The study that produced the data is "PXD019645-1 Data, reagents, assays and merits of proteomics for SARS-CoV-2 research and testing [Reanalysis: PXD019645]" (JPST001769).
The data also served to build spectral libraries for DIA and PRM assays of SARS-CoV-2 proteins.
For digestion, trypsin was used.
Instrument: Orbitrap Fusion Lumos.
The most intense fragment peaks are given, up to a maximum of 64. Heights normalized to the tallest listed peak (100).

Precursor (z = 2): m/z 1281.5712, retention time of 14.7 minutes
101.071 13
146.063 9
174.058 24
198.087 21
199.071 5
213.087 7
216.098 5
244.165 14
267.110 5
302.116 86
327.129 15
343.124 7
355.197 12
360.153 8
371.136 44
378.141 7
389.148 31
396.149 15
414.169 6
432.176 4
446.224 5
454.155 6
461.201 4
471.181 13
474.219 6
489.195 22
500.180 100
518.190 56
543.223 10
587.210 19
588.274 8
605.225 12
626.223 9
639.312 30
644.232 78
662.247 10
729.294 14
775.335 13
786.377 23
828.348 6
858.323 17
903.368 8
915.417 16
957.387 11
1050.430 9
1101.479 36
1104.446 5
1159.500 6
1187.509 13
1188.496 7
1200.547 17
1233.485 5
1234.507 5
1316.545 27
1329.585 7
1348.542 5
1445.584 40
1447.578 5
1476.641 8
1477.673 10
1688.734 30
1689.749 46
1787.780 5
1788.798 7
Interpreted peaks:
244.165: y2 +PK
639.312: y5 +HEE
786.377: y6 +F
915.417: y7 +E
1101.479: y9 +GE
1200.547: y10 +V
1329.585: y11 +E
1476.641: y12 +F
1688.734: y14 +PD
1787.780: y15 +V
174.058: b1 +(ac)-M
302.116: b2 +Q
389.148: b3 +S
518.190: b4 +E
605.225: b5 +S
662.247: b6 +G
775.335: b7 +I
355.197: y3-H2O
371.136: b3-H2O
500.180: b4-H2O
587.210: b5-H2O
644.232: b6-H2O
146.063: a1
198.087: int QS-H2O
213.087: int PD
216.098: int QS
267.110: int HE
360.153: int PDF
378.141: int HEE-H2O
396.149: int HEE
489.195: int PDFE
101.071: immonium Q
1689.749: y14 13C
Proposed peptide: (ac)-MQSESGIVPDFEVGEEFHEEPK
Confidence in the match: very high
Could also be: nothing close
Mods: acetylation on the N-terminus | Cleavages seen: 16 of 21 | Residues whose order the peaks leave open: P9-D10, G14-E15, H18-E20, P21-K22